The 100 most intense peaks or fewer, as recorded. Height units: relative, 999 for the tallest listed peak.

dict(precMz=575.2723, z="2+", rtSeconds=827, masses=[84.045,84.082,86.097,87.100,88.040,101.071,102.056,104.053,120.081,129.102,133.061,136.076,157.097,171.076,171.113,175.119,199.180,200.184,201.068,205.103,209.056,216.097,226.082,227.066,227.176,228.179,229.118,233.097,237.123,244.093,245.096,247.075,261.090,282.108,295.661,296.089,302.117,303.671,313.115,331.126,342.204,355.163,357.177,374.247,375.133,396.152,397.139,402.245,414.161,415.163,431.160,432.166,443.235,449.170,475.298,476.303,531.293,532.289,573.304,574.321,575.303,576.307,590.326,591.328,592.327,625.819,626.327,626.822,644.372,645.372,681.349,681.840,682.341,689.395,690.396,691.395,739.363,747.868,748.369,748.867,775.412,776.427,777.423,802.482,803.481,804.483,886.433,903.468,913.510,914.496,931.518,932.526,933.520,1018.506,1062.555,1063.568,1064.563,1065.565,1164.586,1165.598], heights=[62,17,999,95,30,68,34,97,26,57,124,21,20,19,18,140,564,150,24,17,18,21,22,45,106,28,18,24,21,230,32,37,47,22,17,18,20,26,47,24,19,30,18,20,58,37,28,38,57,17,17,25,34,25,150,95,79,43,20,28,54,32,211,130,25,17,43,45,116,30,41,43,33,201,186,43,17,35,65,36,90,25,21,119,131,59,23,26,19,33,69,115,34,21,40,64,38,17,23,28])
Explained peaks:
84.045,imm E-H2O
86.097,imm L/I
87.100,imm L/I isotope
88.040,imm D
101.071,imm Q
102.056,imm E
104.053,imm M
175.119,y1
247.075,b2
357.177,int(IEN)
375.133,b3
402.245,y3
443.235,y7-H2O++
531.293,y4
644.372,y5
645.372,y5 isotope
775.412,y6
903.468,y7
1018.506,y8
Best match: MDQMIENLR (confidence 99%)
Formula: C46H80N14O16S2
Precursor error: -1.5 ppm
Bonds covered: 7 of 8
Order not shown by the fragments: N7-L8
Probable second peptide in the scan: LIDQSTMEIVDTAKR, 3+, precursor 573.97. Ions: b2 227.176, b3 342.204, y4 475.298, y5 590.326, y6 689.395, y7 802.482, y8 931.518, y9 1062.555

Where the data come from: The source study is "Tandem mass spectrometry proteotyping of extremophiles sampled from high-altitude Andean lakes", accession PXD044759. Sample conditions: organism: unclassified Chromatiaceae bacterium; strain: isolate SS13; material: cells. Digestion of the proteins employed trypsin. The peptides were measured on Q Exactive HF.